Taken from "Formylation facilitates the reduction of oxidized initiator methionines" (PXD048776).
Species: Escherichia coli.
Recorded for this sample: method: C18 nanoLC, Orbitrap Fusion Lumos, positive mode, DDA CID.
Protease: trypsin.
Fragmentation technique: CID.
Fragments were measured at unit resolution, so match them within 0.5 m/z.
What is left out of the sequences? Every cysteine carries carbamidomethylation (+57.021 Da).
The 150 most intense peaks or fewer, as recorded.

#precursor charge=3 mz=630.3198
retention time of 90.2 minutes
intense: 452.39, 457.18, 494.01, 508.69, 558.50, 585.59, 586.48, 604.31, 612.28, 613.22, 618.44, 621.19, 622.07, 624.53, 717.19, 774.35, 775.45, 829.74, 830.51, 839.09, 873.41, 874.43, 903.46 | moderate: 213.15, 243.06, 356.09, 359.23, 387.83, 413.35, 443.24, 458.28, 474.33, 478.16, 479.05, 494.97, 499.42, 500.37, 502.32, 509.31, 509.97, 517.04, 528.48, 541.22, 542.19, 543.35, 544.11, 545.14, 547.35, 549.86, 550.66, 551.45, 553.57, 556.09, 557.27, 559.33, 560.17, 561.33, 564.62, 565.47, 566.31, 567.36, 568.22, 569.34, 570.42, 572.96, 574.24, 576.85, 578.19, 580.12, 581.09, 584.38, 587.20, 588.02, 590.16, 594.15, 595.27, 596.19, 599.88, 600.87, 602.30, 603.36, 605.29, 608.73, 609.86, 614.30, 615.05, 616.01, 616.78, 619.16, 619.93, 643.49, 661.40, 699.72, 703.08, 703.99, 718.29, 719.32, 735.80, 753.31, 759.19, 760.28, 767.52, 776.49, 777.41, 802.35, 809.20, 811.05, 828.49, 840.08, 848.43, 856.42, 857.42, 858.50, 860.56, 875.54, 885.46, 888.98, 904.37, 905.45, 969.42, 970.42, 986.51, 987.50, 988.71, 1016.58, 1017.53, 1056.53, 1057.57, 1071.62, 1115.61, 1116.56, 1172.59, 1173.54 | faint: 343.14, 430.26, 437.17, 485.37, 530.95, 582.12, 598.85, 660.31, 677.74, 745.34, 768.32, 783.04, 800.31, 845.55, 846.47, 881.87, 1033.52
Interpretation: VINDNFGIIEGLM[Oxidation]TTVH
ID confidence: 99%
PTMs: oxidation on M13 | Chemical formula: C83H133N21O27S | Explained intensity: 38% | Bonds covered: 9 of 16 | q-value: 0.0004 | Precursor neutral mass: 1887.938 Da | Stretches of unproven order: V1-I2, N3-G7, T15-H17
Peak labels:
- b2, 213.15
- y3, 356.09
- b8 2+, 437.17
- y8 2+, 452.39
- y4, 457.18
- y4 iso1, 458.28
- b9 2+, 494.01
- y9 2+, 508.69
- b10 2+, 558.50
- b11 2+ or y5-NH3, 587.20
- y5, 604.31
- y5 iso1, 605.29
- p-H2O 3+, 624.53
- b12 2+, 643.49
- y6 or b13 2+, 717.19
- b7, 760.28
- b14 2+, 767.52
- y7, 774.35
- y7 iso1, 775.45
- y15 2+, 839.09
- b8, 873.41
- b8 iso1, 874.43
- y8, 903.46
- y8 iso1, 904.37
- b9, 986.51
- b9 iso1, 987.50
- y9, 1016.58
- y9 iso1, 1017.53
- b10, 1115.61
- b10 iso1, 1116.56
- b11, 1172.59
- b11 iso1, 1173.54